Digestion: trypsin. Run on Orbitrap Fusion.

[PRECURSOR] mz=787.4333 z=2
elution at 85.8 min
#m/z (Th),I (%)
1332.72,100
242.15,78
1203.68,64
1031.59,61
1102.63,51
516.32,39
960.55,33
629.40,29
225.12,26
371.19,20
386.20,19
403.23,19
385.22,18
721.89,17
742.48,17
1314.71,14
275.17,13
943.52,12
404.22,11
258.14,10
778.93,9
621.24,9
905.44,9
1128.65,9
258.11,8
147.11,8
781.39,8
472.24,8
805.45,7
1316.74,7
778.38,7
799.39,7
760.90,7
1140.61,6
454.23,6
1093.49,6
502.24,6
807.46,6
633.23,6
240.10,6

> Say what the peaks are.
147.11 y1 +K
275.17 y2 +Q
403.23 y3 +Q
516.32 y4 +L
629.40 y5 +L
742.48 y6 +L
960.55 y7 +W[Dioxidation]
1031.59 y8 +A
1102.63 y9 +A
1203.68 y10 +T
1332.72 y11 +E
242.15 b2 +LQ
371.19 b3 +E
472.24 b4 +T
258.14 y2-NH3
385.22 y3-H2O
386.20 y3-NH3
943.52 y7-NH3
1314.71 y11-H2O
721.89 y12-H2O 2+
225.12 b2-NH3
454.23 b4-H2O
240.10 internal QE-H2O
258.11 internal QE

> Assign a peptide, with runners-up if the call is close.
LQETAAW[Dioxidation]LLLQQK (0.90)

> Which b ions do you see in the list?
b2, b3 and b4.

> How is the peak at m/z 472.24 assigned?
m/z: 472.24 | Ion: b4 | Description: the first 4 residues (LQET), charge 1+

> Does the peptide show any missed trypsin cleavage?
No missed sites.

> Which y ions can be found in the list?
y1, y2, y3, y4, y5, y6, y7, y8, y9, y10 and y11.